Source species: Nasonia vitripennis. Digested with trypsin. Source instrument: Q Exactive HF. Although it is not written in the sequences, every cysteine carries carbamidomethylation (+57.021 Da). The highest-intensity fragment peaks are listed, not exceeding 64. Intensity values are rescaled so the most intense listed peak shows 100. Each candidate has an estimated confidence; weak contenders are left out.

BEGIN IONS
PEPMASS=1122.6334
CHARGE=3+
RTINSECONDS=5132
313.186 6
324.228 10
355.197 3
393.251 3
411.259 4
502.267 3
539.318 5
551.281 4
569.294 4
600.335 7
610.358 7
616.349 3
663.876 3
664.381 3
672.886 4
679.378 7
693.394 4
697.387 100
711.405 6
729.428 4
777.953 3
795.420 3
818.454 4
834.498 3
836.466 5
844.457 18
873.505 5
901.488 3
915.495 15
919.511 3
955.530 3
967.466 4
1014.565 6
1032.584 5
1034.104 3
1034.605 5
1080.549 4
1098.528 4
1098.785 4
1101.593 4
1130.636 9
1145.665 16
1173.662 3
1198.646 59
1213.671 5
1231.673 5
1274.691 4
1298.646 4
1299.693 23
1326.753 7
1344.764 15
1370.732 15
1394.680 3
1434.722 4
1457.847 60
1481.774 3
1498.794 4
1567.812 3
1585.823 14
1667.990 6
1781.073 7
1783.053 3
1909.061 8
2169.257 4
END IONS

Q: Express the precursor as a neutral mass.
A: The value is 3364.878 Da, the product of (m/z − 1.00728) and 3.

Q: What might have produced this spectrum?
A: VNVPVIGGHSGITIIPLISQATPSVAFPPDQLK, probability 99%

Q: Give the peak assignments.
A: 313.19 b3; 324.23 IIP internal; 355.20 PSVA internal; 411.26 PLIS internal; 502.27 PSVAF internal; 539.32 PLISQ internal; 551.28 PPDQL internal; 600.34 y5; 610.36 PLISQA internal; 616.35 b13 2+; 663.88 b14-H2O 2+; 664.38 b14-H2O 2+ isotope; 672.89 b14 2+; 679.38 y6-H2O; 697.39 y6; 729.43 b15 2+; 777.95 b16 2+; 834.50 b17 2+; 844.46 y7; 873.51 b9; 915.50 y8; 1014.57 y9; 1034.10 b21 2+; 1034.61 b21 2+ isotope; 1101.59 y10; 1130.64 b12; 1198.65 y11; 1213.67 b13-H2O; 1231.67 b13; 1299.69 y12; 1326.75 b14-H2O; 1344.76 b14; 1370.73 y13; 1457.85 b15; 1481.77 y14-NH3; 1498.79 y14; 1567.81 y15-H2O; 1585.82 y15; 1667.99 b17; 1781.07 b18; 1909.06 y18